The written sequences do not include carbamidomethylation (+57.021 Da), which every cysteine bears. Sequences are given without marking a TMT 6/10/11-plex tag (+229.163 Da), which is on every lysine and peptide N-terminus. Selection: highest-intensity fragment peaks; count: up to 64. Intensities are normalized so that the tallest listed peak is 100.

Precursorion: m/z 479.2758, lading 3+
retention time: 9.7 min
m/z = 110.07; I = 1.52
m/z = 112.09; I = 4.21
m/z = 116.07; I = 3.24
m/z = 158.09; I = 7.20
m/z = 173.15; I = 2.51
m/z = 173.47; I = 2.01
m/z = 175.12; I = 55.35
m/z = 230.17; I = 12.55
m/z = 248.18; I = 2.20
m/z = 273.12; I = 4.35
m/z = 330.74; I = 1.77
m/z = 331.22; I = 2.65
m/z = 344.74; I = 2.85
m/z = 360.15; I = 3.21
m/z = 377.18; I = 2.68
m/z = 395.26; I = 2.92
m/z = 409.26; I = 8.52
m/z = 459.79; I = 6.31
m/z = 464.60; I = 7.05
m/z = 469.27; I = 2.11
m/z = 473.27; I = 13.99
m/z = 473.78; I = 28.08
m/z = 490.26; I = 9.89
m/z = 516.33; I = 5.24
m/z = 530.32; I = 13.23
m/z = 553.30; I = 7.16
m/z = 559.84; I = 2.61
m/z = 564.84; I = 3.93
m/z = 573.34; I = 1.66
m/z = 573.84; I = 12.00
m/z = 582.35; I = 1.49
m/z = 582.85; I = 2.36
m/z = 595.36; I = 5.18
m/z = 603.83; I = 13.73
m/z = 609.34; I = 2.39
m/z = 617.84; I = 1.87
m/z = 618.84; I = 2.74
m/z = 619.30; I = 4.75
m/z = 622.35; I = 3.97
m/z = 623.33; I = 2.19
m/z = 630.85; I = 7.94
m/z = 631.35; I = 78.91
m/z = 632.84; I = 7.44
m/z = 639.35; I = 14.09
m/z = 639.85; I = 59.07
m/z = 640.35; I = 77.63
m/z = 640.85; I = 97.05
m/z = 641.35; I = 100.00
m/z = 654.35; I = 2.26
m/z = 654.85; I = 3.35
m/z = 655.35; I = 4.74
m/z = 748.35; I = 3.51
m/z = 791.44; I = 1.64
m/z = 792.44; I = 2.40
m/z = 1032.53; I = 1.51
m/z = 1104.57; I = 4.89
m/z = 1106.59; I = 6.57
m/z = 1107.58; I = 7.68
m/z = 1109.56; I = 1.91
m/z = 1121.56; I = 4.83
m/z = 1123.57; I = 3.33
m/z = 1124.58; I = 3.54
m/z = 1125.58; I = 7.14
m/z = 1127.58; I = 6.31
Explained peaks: 631.35 is b(7)²⁺ | 175.12 is y(1) | 473.78 is b(4)²⁺ | 473.27 is prec-H2O³⁺ | 530.32 is b(5)²⁺ | 230.17 is intact tag | 573.84 is b(6)²⁺ | 490.26 is y(4) | 409.26 is b(3)²⁺ | 158.09 is y(1)-NH3 | 553.30 is y(7)²⁺ | 273.12 is y(2)-NH3 | 112.09 is imm. R-NH3 | 622.35 is b(7)-H2O²⁺ | 564.84 is b(6)-H2O²⁺ | 748.35 is y(6) | 360.15 is y(3)-NH3 | 344.74 is b(2)²⁺ | 377.18 is y(3) | 331.22 is b(1)
Proposed peptides:
1) TKEELSDR [high]
PTMs: only the fixed ones
Monoisotopic mass: 1434.8084 Da
Share of listed intensity explained: 36%
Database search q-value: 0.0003
Protein: DJ-1/PfpI domain-containing protein (CTHT_0033250, G0S5K2)
Position in protein: 200-207
Organism: Chaetomium thermophilum

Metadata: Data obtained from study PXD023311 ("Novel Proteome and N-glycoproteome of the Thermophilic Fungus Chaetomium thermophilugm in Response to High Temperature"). Sample source (organism): Thermochaetoides thermophila. Sample conditions: strain: CGMCC 3.17990; material: mycelium; medium: CCM medium; time: 3 days growth; temperature: 30, 50 and 55 °C mixed in one TMT set; fraction: 8. enzyme=trypsin. Run on Q Exactive Plus, fragmented with HCD.